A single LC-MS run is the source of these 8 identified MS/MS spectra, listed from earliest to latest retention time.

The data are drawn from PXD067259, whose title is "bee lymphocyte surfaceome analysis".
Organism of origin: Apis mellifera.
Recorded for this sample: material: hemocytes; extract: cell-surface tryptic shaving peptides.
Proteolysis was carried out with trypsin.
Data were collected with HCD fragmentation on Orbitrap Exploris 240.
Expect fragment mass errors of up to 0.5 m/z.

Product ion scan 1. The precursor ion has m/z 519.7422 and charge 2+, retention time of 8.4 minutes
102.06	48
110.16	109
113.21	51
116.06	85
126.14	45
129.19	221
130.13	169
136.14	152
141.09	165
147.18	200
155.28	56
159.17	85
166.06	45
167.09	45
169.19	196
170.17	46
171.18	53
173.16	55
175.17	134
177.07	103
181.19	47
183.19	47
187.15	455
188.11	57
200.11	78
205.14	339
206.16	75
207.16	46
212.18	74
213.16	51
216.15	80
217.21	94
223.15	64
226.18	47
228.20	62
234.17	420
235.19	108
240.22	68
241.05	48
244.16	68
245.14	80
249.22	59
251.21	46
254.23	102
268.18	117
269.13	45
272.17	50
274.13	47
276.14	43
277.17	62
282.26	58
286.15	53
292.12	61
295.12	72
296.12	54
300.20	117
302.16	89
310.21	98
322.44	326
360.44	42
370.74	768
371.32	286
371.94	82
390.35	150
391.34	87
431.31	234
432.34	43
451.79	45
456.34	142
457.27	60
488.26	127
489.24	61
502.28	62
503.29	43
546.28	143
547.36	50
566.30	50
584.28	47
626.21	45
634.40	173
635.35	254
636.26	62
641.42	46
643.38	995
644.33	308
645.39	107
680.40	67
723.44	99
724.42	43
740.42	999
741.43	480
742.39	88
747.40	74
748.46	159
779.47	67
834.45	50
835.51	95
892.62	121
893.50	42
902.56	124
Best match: M[+15.9949]GSIDEGVSK
ID confidence: confident
Modifications: oxidation on M1
Precursor error: -0.1 ppm
Share of listed intensity explained: 19%
Cleavages seen: 6 of 9
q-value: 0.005
Source protein: Glycine-rich cell wall structural protein 1 isoform X1 (LOC552459, A0A7M7LT60)
Protein's organism: Apis mellifera
Neutral mass: 1037.470 Da
Marked peaks:
b2-18: 187.15
y2: 234.17
b2: 205.14
y1-18: 129.19
y1: 147.18
y6: 634.40
y4: 390.35
a2: 177.07
y2-17: 217.21
y2-18: 216.15
y7: 747.40
b3: 292.12
y8: 834.45
b3-18: 274.13

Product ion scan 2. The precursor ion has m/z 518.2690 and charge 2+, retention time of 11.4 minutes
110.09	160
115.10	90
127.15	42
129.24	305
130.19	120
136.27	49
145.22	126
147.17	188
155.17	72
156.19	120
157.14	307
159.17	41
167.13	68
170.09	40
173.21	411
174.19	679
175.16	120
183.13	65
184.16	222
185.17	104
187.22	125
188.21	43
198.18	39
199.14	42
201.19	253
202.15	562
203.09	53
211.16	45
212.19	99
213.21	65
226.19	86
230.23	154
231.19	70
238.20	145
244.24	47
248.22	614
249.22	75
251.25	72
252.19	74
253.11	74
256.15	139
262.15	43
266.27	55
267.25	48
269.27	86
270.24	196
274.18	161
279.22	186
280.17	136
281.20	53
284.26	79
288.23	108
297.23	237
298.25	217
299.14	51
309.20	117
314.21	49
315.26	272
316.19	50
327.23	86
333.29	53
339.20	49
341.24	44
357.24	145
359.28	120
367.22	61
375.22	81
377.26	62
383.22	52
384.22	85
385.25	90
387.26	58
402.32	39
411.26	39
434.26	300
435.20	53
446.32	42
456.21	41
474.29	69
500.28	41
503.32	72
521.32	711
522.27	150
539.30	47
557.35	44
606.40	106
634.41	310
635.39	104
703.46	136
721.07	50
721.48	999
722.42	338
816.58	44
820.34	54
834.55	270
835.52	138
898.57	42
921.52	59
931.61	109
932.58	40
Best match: NSLSLSGETK
ID confidence: confident
Modifications: none
Precursor error: -0.9 ppm
Share of listed intensity explained: 53%
Cleavages seen: 9 of 9
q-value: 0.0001
Source protein: Apolipophorins (LOC408961, A0A7M7SQ18)
Protein's organism: Apis mellifera
Neutral mass: 1034.523 Da
Marked peaks:
y7: 721.48
y5: 521.32
a2: 174.19
y2: 248.22
b2: 202.15
y7 iso1: 722.42
y6: 634.41
y1-18: 129.24
y4: 434.26
b3: 315.26
y8: 834.55
b3-18: 297.23
b2-18: 184.16
y1: 147.17
y2-18: 230.23
y5 iso1: 522.27
y8 iso1: 835.52
y7-18: 703.46
y3-18: 359.28
y6 iso1: 635.39
b4-17: 385.25
b4-18: 384.22
y5-18: 503.32
y3: 377.26
y9: 921.52
y4 iso1: 435.20
y8-18: 816.58
b4: 402.32

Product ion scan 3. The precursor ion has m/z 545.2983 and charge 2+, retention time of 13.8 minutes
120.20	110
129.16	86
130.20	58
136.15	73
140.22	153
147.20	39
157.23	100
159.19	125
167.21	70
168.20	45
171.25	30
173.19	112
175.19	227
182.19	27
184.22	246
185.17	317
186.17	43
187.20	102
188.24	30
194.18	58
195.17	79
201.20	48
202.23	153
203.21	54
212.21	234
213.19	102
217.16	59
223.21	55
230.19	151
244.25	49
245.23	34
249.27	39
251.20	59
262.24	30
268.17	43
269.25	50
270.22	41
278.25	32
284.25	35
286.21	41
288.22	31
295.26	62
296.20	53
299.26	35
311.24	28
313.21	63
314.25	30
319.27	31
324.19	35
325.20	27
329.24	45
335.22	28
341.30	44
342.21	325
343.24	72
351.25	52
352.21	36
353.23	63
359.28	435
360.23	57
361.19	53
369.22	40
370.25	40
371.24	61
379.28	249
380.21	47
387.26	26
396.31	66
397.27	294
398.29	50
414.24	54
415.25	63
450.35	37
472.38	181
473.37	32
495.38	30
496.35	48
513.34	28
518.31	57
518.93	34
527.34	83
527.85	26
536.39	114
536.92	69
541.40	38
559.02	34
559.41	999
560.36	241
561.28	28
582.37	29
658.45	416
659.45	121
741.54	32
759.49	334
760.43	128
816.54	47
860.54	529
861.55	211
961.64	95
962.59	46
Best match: QTTTVSLPSR
ID confidence: confident
Modifications: none
Precursor error: -0.5 ppm
Share of listed intensity explained: 55%
Cleavages seen: 9 of 9
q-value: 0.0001
Source protein: Dolichyl-diphosphooligosaccharide--protein glycosyltransferase subunit 1 (Rpn1, A0A7M6UGK8)
Protein's organism: Apis mellifera
Neutral mass: 1088.582 Da
Marked peaks:
y5: 559.41
y8: 860.54
y3: 359.28
y6: 658.45
y7: 759.49
y3-17: 342.21
y5 iso1: 560.36
b2-18: 212.21
y1: 175.19
y8 iso1: 861.55
y4: 472.38
a2: 202.23
b2: 230.19
y7 iso1: 760.43
y6 iso1: 659.45
precursor-18^2+: 536.39
y1-18: 157.23
y9: 961.64
b4-17: 415.25
b3-18: 313.21
y3 iso1: 360.23
b4-18: 414.24
y2-18: 244.25
y9 iso1: 962.59
y3-18: 341.30
y5-18: 541.40
y4 iso1: 473.37
y7-18: 741.54
y2: 262.24
b5-18: 513.34

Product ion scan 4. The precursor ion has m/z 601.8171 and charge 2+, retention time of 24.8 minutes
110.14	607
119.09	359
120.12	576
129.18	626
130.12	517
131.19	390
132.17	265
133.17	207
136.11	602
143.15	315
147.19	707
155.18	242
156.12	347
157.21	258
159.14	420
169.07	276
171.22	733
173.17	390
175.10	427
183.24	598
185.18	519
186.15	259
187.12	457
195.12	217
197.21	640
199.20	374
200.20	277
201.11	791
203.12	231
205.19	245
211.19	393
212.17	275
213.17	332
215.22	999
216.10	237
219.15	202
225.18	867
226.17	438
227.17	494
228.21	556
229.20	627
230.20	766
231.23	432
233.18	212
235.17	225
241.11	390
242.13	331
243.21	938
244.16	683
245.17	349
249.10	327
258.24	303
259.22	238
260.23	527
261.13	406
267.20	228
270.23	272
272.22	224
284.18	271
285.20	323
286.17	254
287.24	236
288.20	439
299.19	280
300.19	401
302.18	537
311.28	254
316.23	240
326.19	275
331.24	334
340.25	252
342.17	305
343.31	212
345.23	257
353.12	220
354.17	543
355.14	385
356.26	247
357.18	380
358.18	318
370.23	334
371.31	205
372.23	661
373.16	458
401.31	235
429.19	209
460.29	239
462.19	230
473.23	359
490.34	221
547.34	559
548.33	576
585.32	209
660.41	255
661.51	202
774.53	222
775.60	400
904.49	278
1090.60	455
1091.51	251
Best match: LGEENLSEALK
ID confidence: fairly confident
Modifications: none
Precursor error: +0.5 ppm
Share of listed intensity explained: 14%
Cleavages seen: 9 of 10
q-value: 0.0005
Source protein: TEP1-F (LOC408926, A0A7M7GV35)
Protein's organism: Apis mellifera
Neutral mass: 1201.620 Da
Marked peaks:
b2: 171.22
y1: 147.19
y1-18: 129.18
y5: 547.34
y2: 260.23
b3: 300.19
y3: 331.24
a2: 143.15
y6: 660.41
y4: 460.29
a4: 401.31
a3: 272.22
y7: 774.53
b4: 429.19

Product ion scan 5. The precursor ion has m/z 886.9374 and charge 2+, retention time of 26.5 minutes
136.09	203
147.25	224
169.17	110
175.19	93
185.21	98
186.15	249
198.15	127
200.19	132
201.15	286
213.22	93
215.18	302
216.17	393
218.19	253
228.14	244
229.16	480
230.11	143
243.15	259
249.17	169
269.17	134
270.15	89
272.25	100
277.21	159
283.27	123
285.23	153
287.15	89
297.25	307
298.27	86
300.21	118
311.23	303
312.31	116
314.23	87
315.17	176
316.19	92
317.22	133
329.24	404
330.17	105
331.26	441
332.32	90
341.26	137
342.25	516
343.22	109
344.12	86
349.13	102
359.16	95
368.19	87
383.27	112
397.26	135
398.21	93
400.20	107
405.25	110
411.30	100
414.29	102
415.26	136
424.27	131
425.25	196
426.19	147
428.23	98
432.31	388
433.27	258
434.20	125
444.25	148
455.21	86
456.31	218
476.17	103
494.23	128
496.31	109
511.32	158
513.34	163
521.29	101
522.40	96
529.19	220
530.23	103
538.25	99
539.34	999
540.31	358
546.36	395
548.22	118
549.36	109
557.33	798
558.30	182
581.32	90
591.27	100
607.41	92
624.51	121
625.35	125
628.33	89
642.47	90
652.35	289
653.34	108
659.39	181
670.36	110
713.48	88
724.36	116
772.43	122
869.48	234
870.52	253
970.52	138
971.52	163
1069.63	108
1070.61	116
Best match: IEGQYLVTASYDNTAK
ID confidence: fairly confident
Modifications: none
Precursor error: -1.5 ppm
Share of listed intensity explained: 18%
Cleavages seen: 11 of 15
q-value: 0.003
Source protein: U4/U6 small nuclear ribonucleoprotein Prp4 (409689, A0A7M7R623)
Protein's organism: Apis mellifera
Neutral mass: 1771.860 Da
Marked peaks:
a2: 215.18
y2-17: 201.15
b2: 243.15
y4: 433.27
y2: 218.19
y8: 869.48
y1: 147.25
Imm-Y: 136.09
y9: 970.52
y4-18: 415.26
y2-18: 200.19
y5: 548.22
b3: 300.21
y10: 1069.63
b4-17: 411.30
b5: 591.27
a3: 272.25
b4: 428.23

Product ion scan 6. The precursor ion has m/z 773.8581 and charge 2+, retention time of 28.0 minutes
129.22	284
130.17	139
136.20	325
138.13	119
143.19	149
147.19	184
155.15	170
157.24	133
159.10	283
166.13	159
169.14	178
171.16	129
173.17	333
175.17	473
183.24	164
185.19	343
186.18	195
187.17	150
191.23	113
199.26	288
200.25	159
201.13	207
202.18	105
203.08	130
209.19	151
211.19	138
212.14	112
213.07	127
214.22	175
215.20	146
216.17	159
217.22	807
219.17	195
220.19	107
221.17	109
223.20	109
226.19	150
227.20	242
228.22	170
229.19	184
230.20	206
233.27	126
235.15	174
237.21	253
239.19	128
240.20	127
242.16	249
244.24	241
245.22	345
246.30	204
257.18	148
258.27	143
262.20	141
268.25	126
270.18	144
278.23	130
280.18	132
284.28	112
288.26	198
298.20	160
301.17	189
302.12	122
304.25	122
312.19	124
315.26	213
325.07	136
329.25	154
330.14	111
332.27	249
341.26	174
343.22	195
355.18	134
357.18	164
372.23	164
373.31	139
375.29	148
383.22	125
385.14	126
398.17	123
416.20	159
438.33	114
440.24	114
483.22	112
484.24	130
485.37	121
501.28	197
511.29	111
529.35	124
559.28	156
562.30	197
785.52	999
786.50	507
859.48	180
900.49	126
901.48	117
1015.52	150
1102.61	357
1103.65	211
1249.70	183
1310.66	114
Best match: EAPFSDDPEALAER
ID confidence: confident
Modifications: none
Precursor error: +4.5 ppm
Share of listed intensity explained: 26%
Cleavages seen: 11 of 13
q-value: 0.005
Source protein: choline-phosphate cytidylyltransferase (412303, A0A7M7L7L3)
Protein's organism: Apis mellifera
Neutral mass: 1545.702 Da
Marked peaks:
y7: 785.52
y7 iso1: 786.50
y1: 175.17
y10: 1102.61
a2: 173.17
y10 iso1: 1103.65
b2: 201.13
y11: 1249.70
b8: 859.48
b2-18: 183.24
b3: 298.20
y5: 559.28
y9: 1015.52
y3: 375.29
a3: 270.18
y1-18: 157.24
b3-18: 280.18
y8: 900.49
y2: 304.25

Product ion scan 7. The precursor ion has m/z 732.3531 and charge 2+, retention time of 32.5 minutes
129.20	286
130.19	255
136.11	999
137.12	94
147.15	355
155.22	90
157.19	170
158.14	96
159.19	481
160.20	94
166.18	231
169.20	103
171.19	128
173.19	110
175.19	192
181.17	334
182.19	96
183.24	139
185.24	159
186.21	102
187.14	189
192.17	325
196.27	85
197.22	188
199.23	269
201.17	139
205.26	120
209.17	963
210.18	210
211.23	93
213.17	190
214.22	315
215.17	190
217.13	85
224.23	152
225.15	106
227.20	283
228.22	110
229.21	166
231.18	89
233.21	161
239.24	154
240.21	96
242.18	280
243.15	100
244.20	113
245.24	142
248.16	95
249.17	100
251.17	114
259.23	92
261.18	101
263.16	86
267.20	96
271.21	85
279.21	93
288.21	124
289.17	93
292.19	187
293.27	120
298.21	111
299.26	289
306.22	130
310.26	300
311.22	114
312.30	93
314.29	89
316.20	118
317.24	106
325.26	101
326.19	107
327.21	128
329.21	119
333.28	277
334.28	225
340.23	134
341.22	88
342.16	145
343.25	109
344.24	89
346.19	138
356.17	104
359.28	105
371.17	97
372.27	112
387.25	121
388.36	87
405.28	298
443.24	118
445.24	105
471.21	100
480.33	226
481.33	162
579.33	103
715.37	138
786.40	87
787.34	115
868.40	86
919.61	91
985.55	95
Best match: AHTMTEDVVFWK
ID confidence: confident
Modifications: none
Precursor error: +0.1 ppm
Share of listed intensity explained: 22%
Cleavages seen: 7 of 11
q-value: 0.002
Source protein: Clathrin heavy chain (550716, A0A7M7RB98)
Protein's organism: Apis mellifera
Neutral mass: 1462.692 Da
Marked peaks:
b2: 209.17
Imm-W: 159.19
y1: 147.15
a2: 181.17
b3: 310.26
y1-18: 129.20
y2: 333.28
y3: 480.33
b3-18: 292.19
y2-17: 316.20
y4: 579.33
b7: 786.40

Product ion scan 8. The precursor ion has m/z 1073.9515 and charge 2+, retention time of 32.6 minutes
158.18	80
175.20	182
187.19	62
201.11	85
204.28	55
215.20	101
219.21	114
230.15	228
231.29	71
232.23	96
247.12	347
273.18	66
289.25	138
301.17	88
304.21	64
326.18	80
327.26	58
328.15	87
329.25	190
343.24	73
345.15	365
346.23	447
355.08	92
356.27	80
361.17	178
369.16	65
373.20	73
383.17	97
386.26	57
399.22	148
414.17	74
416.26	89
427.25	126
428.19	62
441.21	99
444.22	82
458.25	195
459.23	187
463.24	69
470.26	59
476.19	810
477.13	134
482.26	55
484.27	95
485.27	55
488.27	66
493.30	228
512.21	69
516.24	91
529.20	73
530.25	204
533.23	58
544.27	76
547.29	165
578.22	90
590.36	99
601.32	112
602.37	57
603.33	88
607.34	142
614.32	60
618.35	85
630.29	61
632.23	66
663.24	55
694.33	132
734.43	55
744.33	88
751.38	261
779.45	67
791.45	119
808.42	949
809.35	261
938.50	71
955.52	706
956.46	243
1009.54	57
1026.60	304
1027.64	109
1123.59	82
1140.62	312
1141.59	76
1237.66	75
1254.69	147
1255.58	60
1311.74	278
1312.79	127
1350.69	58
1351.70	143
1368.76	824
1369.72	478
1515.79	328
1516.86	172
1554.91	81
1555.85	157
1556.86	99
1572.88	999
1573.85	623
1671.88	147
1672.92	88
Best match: MDNDVGFGGNNAFGGSNFGGGR
ID confidence: confident
Modifications: none
Precursor error: -1.8 ppm
Share of listed intensity explained: 73%
Cleavages seen: 20 of 21
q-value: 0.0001
Source protein: Heterogeneous nuclear ribonucleoprotein M isoform X1 (LOC411969, A0A7M7GYP7)
Protein's organism: Apis mellifera
Neutral mass: 2145.888 Da
Marked peaks:
y17: 1572.88
y9: 808.42
y15: 1368.76
b4: 476.19
y10: 955.52
y17 iso1: 1573.85
y15 iso1: 1369.72
y4: 346.23
b2: 247.12
y16: 1515.79
y12: 1140.62
y11: 1026.60
y14: 1311.74
y9 iso1: 809.35
y8: 751.38
y10 iso1: 956.46
y5: 493.30
b4-18: 458.25
y4-17: 329.25
y1: 175.20
b3: 361.17
y16 iso1: 1516.86
a5: 547.29
y13: 1254.69
y18: 1671.88
y15-17: 1351.70
y6: 607.34
y3: 289.25
b4 iso1: 477.13
y7: 694.33
y14 iso1: 1312.79
y9-17: 791.45
a2: 219.21
y11 iso1: 1027.64
y2-17: 215.20
y6-17: 590.36
y2: 232.23
y18 iso1: 1672.92
y12-17: 1123.59
y1-17: 158.18
y12 iso1: 1141.59
y13-17: 1237.66
b3-18: 343.24
y10-17: 938.50
b7: 779.45
b6: 632.23
y13 iso1: 1255.58
b6-18: 614.32
y15-18: 1350.69
y11-17: 1009.54
y8-17: 734.43